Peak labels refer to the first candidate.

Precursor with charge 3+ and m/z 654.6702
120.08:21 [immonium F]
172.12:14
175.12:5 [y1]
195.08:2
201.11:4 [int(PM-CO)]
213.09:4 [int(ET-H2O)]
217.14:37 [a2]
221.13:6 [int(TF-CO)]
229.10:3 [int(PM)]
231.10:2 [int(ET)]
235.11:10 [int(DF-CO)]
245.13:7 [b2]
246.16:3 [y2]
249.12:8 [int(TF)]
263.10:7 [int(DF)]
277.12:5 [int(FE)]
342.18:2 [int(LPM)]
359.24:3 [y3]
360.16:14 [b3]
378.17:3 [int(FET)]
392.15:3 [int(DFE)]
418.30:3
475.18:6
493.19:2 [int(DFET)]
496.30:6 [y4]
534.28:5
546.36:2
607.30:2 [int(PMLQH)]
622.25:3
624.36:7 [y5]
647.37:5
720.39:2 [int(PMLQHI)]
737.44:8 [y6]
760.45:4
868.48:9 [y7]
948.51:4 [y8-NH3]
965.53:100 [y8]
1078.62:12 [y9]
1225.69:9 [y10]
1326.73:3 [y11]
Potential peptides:
* MLDFETFLPMLQHIAR, 0.99
Formula: C90H140N22O23S2
Mass error: -0.8 ppm
Intensity explained: 88%
Backbone bonds with an ion: 13 of 15
Order not shown by the fragments: M1-L2, F4-E5

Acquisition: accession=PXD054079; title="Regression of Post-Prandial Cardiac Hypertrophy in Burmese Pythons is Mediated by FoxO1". Sample from Python bivittatus. Sample details: material: heart ventricle tissue; mixed: pooled feeding timepoints (TMT multiplex). Protein cleavage by trypsin. MS instrument: Q Exactive HF-X. Peaks come from MaxQuant's processed lists, in which most multiply charged fragments are given as 1+.